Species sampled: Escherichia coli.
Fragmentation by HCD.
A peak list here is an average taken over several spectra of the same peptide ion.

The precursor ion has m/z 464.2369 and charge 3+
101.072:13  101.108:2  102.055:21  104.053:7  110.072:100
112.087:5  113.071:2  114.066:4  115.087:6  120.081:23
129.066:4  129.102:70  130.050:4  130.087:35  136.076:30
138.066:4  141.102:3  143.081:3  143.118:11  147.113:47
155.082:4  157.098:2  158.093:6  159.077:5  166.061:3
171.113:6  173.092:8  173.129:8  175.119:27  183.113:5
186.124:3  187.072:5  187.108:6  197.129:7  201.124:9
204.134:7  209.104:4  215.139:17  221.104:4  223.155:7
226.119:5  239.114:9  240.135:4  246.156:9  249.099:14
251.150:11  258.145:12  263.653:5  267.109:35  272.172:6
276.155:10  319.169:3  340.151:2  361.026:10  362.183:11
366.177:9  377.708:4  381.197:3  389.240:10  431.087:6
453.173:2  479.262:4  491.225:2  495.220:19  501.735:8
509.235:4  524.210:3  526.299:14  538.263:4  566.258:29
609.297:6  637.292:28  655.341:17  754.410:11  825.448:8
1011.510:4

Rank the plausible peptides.
HEIDAAVEHIEK, firm, 99%

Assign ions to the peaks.
110.072 = imm. H | 129.102 = y1-H2O | 147.113 = y1 | 130.087 = y1-NH3 | 267.109 = b2 | 566.258 = b5 | 637.292 = b6 | 102.055 = imm. E | 495.220 = b4 | 655.341 = y5 | 526.299 = y4 | 249.099 = b2-H2O | 258.145 = y2-H2O | 362.183 = b3-H2O | 754.410 = y6 | 251.150 = internal HI | 143.118 = internal AV-CO | 389.240 = y3 | 276.155 = y2 | 366.177 = internal VEH | 239.114 = a2 | 501.735 = b9++ | 825.448 = y7 | 223.155 = internal HI-CO | 115.087 = internal AA-CO | 171.113 = internal AV | 609.297 = a6 | 187.072 = internal DA | 159.077 = internal DA-CO | 263.653 = y4++ | 509.235 = internal EHIE | 538.263 = a5 | 377.708 = y6++ | 1011.510 = y9 | 479.262 = internal VEHI | 143.081 = internal AA | 319.169 = y5-H2O++ | 101.108 = imm. K

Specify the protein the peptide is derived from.
5-keto-D-gluconate 5-reductase (idnO, P0A9P9), residues 71 to 82.

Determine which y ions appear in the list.
y1, y2, y3, y4, y5, y6, y7 and y9.